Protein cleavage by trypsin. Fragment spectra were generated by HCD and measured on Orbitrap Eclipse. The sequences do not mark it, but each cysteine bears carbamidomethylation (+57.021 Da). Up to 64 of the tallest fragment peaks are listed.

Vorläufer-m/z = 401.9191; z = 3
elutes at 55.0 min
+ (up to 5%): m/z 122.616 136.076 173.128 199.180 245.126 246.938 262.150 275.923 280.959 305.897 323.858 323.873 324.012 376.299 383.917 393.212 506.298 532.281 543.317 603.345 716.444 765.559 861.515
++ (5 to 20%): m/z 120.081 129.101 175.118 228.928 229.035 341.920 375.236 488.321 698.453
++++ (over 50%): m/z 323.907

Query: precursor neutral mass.
The m/z less the proton mass (1.00728), all multiplied by 3, is 1202.735 Da.

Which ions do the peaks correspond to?
y1 +R (175.118) | y2 +S (262.150) | y3 +I (375.236) | y4 +L (488.321) | y6 +PL (698.453) | y7 +Y (861.515) | b4 (506.298) | b5 +P (603.345) | b6 +L (716.444) | y2-NH3 (245.126) | internal TKY (393.212) | Y immonium (136.076)

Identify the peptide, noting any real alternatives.
ITKYPLLISR (0.99)

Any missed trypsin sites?
Cleavage was missed after K3, for a total of 1.

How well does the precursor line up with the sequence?
Theoretical m/z 401.9202; mass error -2.7 ppm.

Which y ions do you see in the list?
y1, y2, y3, y4, y6 and y7.